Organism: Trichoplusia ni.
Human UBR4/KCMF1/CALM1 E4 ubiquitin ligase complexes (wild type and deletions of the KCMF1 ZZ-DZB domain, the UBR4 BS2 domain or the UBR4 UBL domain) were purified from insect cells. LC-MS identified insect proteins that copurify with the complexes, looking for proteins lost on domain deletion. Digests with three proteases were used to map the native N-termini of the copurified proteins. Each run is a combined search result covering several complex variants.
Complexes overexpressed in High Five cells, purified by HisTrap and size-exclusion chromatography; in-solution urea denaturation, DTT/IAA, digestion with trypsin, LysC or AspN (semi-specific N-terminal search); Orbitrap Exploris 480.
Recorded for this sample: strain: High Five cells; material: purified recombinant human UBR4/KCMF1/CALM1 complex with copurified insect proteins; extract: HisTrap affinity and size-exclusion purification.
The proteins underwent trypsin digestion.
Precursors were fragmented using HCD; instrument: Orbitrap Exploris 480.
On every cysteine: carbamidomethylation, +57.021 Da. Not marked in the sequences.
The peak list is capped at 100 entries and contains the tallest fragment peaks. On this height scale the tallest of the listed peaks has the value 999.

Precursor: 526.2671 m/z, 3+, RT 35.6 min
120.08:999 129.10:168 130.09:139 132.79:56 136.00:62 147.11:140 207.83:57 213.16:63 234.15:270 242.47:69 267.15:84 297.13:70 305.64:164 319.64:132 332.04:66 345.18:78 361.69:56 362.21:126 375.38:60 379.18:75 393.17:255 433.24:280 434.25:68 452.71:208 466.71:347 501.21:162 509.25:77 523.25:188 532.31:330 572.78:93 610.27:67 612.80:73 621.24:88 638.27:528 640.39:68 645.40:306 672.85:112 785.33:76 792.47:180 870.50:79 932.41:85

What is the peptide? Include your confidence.
#1 NDDRHFFLVAQSK	probable, 95%

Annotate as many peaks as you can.
F immonium: 120.08
y1-H2O: 129.10
y1-NH3: 130.09
y1: 147.11
int(LV): 213.16
y2: 234.15
b5(2+): 319.64
y3-NH3: 345.18
y3: 362.21
b6(2+): 393.17
y4: 433.24
b7(2+): 466.71
b4: 501.21
b8(2+): 523.25
y5: 532.31
b9(2+): 572.78
a5: 610.27
b5-NH3: 621.24
b5: 638.27
y6: 645.40
b6: 785.33
y7: 792.47
b7: 932.41

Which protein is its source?
RING-type E3 ubiquitin transferase (LOC113492044, A0A7E5VA21), residues 156 to 168.

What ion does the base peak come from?
m/z 120.08 is labelled F immonium, which refers to the immonium ion of phenylalanine.